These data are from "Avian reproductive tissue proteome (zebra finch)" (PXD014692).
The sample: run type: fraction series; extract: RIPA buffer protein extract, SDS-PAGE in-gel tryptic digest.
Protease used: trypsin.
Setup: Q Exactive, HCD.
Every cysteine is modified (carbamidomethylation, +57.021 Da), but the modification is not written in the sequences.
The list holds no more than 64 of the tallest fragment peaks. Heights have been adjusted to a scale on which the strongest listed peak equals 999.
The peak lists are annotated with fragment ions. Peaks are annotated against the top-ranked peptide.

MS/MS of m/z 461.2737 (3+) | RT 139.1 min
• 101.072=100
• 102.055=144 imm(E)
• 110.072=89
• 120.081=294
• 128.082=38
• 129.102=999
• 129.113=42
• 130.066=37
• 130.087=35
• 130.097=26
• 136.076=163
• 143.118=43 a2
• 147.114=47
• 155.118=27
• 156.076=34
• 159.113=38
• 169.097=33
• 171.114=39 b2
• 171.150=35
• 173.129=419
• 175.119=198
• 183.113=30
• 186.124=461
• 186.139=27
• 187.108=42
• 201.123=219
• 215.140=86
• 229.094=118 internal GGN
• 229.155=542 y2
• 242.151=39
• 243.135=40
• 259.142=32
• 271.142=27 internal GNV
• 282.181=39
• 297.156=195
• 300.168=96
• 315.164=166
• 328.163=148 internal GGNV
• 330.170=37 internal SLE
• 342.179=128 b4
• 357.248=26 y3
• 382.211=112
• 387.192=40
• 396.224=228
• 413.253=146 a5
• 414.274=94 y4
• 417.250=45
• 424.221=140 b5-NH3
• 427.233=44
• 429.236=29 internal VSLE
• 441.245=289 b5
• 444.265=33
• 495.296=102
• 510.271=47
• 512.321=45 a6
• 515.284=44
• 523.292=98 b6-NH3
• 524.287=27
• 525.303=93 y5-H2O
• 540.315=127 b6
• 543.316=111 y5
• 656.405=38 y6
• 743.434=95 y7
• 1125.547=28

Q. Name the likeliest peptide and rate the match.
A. {"LGGNVVVSLEGKPL": "near certain, 99%"}

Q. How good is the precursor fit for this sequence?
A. A theoretical m/z of 461.2732 puts the error at +1.2 ppm.

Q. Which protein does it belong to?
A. Cofilin 2 (CFL2, H0ZNW4), residues 153 to 166.

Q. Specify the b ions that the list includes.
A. b2, b4, b5 and b6.